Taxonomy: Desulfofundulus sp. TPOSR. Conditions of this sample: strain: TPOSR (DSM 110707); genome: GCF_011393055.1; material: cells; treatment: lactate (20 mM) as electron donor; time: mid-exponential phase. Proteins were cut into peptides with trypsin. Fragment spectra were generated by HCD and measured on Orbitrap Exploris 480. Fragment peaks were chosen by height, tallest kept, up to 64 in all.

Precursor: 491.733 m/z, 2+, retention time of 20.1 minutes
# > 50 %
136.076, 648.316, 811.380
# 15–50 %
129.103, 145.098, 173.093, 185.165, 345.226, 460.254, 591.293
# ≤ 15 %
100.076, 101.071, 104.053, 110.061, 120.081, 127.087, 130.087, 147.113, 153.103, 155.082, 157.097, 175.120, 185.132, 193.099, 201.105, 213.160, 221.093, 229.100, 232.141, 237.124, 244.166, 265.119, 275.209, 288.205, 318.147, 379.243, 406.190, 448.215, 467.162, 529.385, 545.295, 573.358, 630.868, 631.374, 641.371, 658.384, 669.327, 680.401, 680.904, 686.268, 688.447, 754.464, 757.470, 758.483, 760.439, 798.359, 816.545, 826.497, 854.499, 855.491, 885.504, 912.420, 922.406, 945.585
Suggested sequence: SPEFDYPK
Estimated confidence: high
Chemical formula: C46H63N9O15 | Calculated mass: 981.4444 Da | Explained intensity: 20% | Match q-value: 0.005
Labelled peaks:
| m/z | ion |
|---|---|
| 136.08 | imm Y |
| 129.10 | y_1-H2O+ |
| 147.11 | y_1+ |
| 448.22 | y_7++ |
| 244.17 | y_2+ |
| 130.09 | y_1-NH3+ |
| 798.36 | y_6+ |
| 157.10 | a_2+ |
| 120.08 | imm F |
| 669.33 | y_5+ |